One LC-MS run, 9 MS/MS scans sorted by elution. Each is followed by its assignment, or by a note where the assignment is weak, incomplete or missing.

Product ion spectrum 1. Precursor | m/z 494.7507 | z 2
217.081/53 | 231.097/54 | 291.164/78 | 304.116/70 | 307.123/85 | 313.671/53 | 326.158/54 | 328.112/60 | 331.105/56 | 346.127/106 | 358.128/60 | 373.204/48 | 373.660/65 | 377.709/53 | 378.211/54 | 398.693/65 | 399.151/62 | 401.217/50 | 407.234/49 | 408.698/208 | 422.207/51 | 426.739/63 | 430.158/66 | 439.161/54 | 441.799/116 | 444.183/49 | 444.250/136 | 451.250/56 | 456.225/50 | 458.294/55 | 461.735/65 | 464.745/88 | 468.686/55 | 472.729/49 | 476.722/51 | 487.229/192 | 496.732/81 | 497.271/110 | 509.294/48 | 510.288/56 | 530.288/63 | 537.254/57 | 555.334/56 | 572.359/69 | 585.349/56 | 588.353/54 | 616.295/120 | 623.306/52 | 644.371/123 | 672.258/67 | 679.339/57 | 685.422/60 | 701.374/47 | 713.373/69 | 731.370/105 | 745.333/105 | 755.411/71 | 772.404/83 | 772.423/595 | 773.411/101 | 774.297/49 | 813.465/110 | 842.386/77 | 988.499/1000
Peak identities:
- precursor, 988.499
- y7, 772.423
- y4, 444.250
- b6, 616.295
- b3, 346.127
- b8, 842.386
- b4-H2O, 399.151
- b3-H2O, 328.112
- b2, 217.081
- y7-H2O++, 377.709
- y3, 373.204
Call: SEEAKAPEK [almost certain, 99%]
Theoretical neutral mass: 987.4873 Da | Matched intensity: 38% | Cleavages seen: 5 of 8 | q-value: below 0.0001 | Protein: AmpG protein (CCNA_00136, A0A0H3C4J9) | Protein positions: 2-10 | Protein's organism: Caulobacter vibrioides | Neutral mass: 987.487 Da

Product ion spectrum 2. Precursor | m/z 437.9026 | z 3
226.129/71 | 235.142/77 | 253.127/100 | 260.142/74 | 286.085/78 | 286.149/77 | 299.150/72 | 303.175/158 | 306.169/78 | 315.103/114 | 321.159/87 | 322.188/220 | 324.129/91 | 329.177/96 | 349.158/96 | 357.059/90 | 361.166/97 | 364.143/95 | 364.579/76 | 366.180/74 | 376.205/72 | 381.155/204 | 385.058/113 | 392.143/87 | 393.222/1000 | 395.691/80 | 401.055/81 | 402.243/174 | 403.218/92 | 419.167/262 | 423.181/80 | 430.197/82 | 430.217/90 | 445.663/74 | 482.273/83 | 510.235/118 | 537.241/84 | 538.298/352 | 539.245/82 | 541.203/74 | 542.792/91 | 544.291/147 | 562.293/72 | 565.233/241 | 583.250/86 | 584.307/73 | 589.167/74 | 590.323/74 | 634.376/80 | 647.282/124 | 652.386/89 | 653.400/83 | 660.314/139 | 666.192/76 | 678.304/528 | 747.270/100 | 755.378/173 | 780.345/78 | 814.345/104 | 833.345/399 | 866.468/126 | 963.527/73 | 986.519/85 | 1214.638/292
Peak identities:
- y4, 402.243
- b7-H2O, 755.378
- y3, 303.175
- b6, 660.314
- y8, 866.468
- b3, 349.158
- y6, 652.386
- a3, 321.159
- y9++, 482.273
- y3-NH3, 286.149
- y9, 963.527
Call: HPNPVDLHVGAR [highly likely, 90%]
Theoretical neutral mass: 1310.6844 Da | Matched intensity: 15% | Cleavages seen: 5 of 11 | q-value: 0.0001 | Protein: HTH transcriptional regulator (hipB, A0A0H3C2L6) | Protein positions: 12-23 | Protein's organism: Caulobacter vibrioides | Neutral mass: 1310.686 Da

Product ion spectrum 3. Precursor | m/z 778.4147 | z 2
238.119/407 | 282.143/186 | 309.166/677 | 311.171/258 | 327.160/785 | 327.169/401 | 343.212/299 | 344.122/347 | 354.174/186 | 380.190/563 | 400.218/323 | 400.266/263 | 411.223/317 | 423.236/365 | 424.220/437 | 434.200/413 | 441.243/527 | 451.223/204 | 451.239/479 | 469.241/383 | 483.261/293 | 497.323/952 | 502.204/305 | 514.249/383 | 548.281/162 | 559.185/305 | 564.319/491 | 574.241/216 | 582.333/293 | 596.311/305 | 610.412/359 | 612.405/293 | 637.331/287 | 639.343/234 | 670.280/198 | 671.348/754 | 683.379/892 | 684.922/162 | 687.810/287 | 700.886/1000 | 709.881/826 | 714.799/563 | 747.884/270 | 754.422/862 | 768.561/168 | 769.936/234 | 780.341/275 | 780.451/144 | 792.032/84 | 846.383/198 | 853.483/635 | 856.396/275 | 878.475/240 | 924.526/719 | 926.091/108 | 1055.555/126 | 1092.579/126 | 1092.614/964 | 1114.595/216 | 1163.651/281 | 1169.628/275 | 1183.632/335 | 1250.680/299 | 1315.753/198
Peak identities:
- y4, 497.323
- y12++, 671.348
- y8, 924.526
- y5, 610.412
- y10, 1183.632
- b5-H2O, 483.261
- y3, 400.266
- y9, 1055.555
Call: TLSAQMEGQLPPKR [almost certain, 99%]
Theoretical neutral mass: 1554.8188 Da | Matched intensity: 16% | Cleavages seen: 7 of 13 | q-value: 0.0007 | Protein: Peptidase, M16 family (CCNA_02721, A0A0H3CCX1) | Protein positions: 222-235 | Protein's organism: Caulobacter vibrioides | Neutral mass: 1554.815 Da

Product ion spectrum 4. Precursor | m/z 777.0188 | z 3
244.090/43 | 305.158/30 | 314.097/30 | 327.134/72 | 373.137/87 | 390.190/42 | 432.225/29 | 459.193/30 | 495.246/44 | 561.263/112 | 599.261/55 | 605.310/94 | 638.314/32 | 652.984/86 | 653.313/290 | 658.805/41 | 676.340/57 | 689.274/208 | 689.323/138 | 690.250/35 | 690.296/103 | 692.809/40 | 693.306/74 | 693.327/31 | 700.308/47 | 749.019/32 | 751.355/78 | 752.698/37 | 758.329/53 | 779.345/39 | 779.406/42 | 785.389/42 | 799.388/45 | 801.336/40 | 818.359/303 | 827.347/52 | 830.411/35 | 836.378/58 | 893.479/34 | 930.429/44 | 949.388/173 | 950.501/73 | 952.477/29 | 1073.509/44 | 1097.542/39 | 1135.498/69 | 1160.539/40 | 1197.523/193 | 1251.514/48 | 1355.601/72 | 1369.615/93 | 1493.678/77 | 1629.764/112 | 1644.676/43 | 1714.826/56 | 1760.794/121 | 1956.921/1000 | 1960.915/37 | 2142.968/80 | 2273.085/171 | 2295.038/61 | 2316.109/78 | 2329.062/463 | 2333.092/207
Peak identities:
- y19, 1956.921
- y7-H2O, 818.359
- y17, 1760.794
- y16, 1629.764
- y5, 605.310
- y14, 1369.615
- b4, 373.137
- y21, 2142.968
- b16, 1493.678
- y7, 836.378
- y6, 676.340
- b17++, 827.347
- b7, 700.308
- y18++, 930.429
- b3, 244.090
Call: ADGEPVMFLHGGPGGAC(+57.02)APVM(+15.99)SR [highly likely, 90%]
Theoretical neutral mass: 2328.0449 Da | Matched intensity: 37% | Cleavages seen: 10 of 22 | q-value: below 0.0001 | Protein: Proline iminopeptidase (CCNA_01567, A0A0H3C8E6) | Protein positions: 47-69 | Protein's organism: Caulobacter vibrioides | Neutral mass: 2328.035 Da

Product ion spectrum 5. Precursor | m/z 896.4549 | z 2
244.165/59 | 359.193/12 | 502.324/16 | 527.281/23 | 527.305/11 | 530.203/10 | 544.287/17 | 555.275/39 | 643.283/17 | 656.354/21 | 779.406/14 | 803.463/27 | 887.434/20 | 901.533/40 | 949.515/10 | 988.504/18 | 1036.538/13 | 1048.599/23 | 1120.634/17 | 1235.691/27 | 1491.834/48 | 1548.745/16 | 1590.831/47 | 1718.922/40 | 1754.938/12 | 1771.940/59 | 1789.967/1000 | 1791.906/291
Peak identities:
- precursor, 1791.906
- y2, 244.165
- y14, 1590.831
- b6, 643.283
- b14, 1548.745
- y6, 779.406
- y9, 1036.538
- y3, 359.193
- y8, 949.515
- b5, 530.203
Call: SNPAC(+57.02)LISAVTYRDPK [highly likely, 90%]
Theoretical neutral mass: 1790.8985 Da | Matched intensity: 25% | Cleavages seen: 8 of 15 | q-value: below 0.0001 | Protein: Glyoxalase family protein (CCNA_01338, A0A0H3C7N5) | Protein positions: 2-17 | Protein's organism: Caulobacter vibrioides | Neutral mass: 1790.895 Da

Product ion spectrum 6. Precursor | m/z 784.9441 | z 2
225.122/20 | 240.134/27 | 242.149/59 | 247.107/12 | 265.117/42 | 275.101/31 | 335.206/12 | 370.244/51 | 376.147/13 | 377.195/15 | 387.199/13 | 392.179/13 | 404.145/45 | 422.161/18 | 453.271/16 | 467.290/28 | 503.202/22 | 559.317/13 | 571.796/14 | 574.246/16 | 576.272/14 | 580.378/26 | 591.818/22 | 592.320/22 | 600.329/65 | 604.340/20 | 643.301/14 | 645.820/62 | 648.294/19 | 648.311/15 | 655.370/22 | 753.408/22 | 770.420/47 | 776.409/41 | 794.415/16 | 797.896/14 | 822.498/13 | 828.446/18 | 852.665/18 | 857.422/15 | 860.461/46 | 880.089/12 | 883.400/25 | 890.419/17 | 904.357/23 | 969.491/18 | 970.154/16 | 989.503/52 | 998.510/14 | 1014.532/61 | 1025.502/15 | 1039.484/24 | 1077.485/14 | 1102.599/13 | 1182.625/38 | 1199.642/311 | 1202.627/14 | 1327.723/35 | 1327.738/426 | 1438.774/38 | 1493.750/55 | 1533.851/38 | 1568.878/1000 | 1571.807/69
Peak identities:
- precursor, 1568.878
- y11, 1327.738
- y10, 1199.642
- y10++, 600.329
- b2, 242.149
- y8, 989.503
- b3, 370.244
- y7, 860.461
- y10-NH3, 1182.625
- y12-NH3, 1438.774
- b4, 467.290
- b5, 580.378
- y11-H2O++, 655.370
- y10-NH3++ isotope, 592.320
- y10-NH3++, 591.818
- b2-NH3, 225.122
- int PIEL, 453.271
- y5, 648.311
- b7, 822.498
- y9, 1102.599
Call: LQKPIELVNEVMR [almost certain, 99%]
Theoretical neutral mass: 1567.8756 Da | Matched intensity: 68% | Cleavages seen: 7 of 12 | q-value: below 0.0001 | Protein: L,D-transpeptidase LdtD (ldtD, A0A0H3C6Z6) | Protein positions: 425-437 | Protein's organism: Caulobacter vibrioides | Neutral mass: 1567.874 Da

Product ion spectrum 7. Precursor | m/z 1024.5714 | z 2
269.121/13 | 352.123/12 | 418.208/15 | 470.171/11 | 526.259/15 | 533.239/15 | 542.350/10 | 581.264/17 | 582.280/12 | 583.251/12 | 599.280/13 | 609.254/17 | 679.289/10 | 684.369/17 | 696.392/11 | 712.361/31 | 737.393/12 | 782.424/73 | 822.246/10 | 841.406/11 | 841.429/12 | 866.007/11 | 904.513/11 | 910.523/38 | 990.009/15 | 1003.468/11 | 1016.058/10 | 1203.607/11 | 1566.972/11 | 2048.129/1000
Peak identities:
- precursor, 2048.129
- y6, 782.424
- y7, 910.523
- b8, 712.361
- a8, 684.369
- b7-H2O, 581.264
- b7, 599.280
- b9, 841.406
- y15-H2O++, 866.007
- precursor-NH3++, 1016.058
Call: GGQGDALIELAIKPHPIYR [highly likely, 90%]
Theoretical neutral mass: 2047.1215 Da | Matched intensity: 83% | Cleavages seen: 5 of 18 | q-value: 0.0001 | Protein: DnaJ-class molecular chaperone (CCNA_02860, A0A0H3CBN0) | Protein positions: 199-217 | Protein's organism: Caulobacter vibrioides | Neutral mass: 2047.128 Da

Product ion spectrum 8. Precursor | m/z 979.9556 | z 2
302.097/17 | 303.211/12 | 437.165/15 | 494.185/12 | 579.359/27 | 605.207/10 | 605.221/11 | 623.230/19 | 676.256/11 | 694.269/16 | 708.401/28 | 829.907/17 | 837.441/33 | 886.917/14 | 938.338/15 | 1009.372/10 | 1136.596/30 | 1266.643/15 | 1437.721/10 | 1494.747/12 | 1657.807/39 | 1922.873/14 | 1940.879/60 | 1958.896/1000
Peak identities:
- precursor, 1958.896
- y14, 1657.807
- y6, 837.441
- y9, 1136.596
- y5, 708.401
- y4, 579.359
- b6, 623.230
- b3, 302.097
- b7, 694.269
- int DYGT, 437.165
- b9, 938.338
- y15++, 886.917
- y13, 1494.747
- y2, 303.211
- b7-H2O, 676.256
- b6-H2O, 605.221
- y12, 1437.721
- b10, 1009.372
Call: GEDYGTAEDAIEEYLRK [almost certain, 99%]
Theoretical neutral mass: 1957.8905 Da | Matched intensity: 91% | Cleavages seen: 13 of 16 | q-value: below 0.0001 | Protein: Glucokinase (glk, B8GXA8) | Protein positions: 42-58 | Protein's organism: Caulobacter vibrioides | Neutral mass: 1957.897 Da

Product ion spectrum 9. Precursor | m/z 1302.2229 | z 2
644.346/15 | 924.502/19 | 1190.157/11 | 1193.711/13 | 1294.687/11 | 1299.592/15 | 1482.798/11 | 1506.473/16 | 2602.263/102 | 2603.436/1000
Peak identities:
- precursor, 2603.436
- b9, 924.502
- y5, 644.346
- b12, 1193.711
Call: KPGDVIVNTVVAGGQLSQPVPVSWR [about even, 60%] / none of these [about even, 40%]
Neutral mass: 2602.431 Da

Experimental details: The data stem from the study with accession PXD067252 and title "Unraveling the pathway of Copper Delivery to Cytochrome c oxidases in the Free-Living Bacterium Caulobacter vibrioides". Derived from Caulobacter vibrioides NA1000. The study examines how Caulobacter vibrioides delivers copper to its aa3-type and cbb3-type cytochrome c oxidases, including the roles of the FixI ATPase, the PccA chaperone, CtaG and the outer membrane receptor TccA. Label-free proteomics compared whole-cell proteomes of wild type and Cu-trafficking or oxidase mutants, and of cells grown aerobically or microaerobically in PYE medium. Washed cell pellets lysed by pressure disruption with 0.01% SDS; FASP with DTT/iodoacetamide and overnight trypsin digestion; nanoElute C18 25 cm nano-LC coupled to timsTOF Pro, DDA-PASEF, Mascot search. The peptides result from digestion with trypsin. Data were collected on timsTOF Pro.